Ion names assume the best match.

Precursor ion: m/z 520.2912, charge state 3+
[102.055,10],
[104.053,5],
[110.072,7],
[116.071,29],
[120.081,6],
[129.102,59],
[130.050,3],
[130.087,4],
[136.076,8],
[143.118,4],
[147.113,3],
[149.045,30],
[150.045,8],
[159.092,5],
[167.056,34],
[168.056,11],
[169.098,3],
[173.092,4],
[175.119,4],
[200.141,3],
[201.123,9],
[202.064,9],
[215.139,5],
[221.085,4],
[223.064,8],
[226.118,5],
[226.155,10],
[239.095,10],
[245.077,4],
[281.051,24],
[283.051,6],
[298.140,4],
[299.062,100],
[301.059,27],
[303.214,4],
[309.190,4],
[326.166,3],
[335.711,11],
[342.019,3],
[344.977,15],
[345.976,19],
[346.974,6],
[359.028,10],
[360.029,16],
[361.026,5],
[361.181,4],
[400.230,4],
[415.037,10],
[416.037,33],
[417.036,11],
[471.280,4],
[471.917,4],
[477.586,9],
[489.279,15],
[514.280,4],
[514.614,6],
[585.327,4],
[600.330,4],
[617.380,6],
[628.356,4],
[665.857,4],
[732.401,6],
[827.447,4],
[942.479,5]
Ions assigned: 102.06 = E immonium, 129.10 = y1-H2O, 130.09 = y1-NH3, 147.11 = y1, 159.09 = W immonium, 303.21 = y2, 309.19 = y5²⁺, 400.23 = y3-H2O, 471.28 = b3, 489.28 = y4, 514.28 = precursor-H2O³⁺, 514.61 = precursor-NH3³⁺, 585.33 = b4, 732.40 = y6, 827.45 = b6, 942.48 = b7
Top candidate: WRKNIEDKADRK, probability 0.90
Molecular formula: C67H111N23O20
Share of listed intensity explained: 20%
Bonds covered: 7 of 11
Precursor neutral mass: 1557.852 Da
Order not fixed by the main ion series: W1-K3, I5-E6, A9-D10

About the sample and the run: organism=Siniperca chuatsi. The study profiles the peptidome of Chouguiyu, a traditional fermented mandarin fish, after 0, 4 and 8 days of fermentation, with three samples per time point. It aims to identify ACE inhibitory peptides, their precursor proteins, and the microbes whose proteases may form them. Sample preparation did not include digestion with a protease. Instrument and fragmentation method: Q Exactive HF, HCD.